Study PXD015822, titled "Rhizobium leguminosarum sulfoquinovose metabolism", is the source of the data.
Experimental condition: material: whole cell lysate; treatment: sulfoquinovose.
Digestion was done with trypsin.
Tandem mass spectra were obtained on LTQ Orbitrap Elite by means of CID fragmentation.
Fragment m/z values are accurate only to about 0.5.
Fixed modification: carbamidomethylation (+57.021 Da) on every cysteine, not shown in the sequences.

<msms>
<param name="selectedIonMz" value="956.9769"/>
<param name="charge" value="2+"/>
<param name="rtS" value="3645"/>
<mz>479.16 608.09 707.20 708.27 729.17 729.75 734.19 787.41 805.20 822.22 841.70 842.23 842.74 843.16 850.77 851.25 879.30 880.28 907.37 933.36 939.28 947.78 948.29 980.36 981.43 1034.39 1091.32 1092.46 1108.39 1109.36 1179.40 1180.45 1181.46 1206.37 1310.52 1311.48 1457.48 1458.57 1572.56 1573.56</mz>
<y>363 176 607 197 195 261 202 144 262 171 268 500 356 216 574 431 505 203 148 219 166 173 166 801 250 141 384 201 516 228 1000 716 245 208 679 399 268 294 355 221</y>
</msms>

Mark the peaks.
479.16,y4
608.09,y5
707.20,y6
708.27,y6 iso1
729.17,y13²⁺
734.19,b6
805.20,b7
822.22,y7
841.70,y15-H2O²⁺
850.77,y15²⁺
879.30,y8
880.28,y8 iso1
907.37,y16²⁺
933.36,b8
947.78,parent-H2O²⁺
980.36,y9
981.43,y9 iso1
1034.39,b9
1091.32,b10
1092.46,b10 iso1
1108.39,y10
1109.36,y10 iso1
1179.40,y11
1180.45,y11 iso1
1206.37,b11
1310.52,y12
1311.48,y12 iso1
1457.48,y13
1458.57,y13 iso1
1572.56,y14
1573.56,y14 iso1

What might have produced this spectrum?
VIQDFMAQTGDVEFGKK
Probability correct: 99%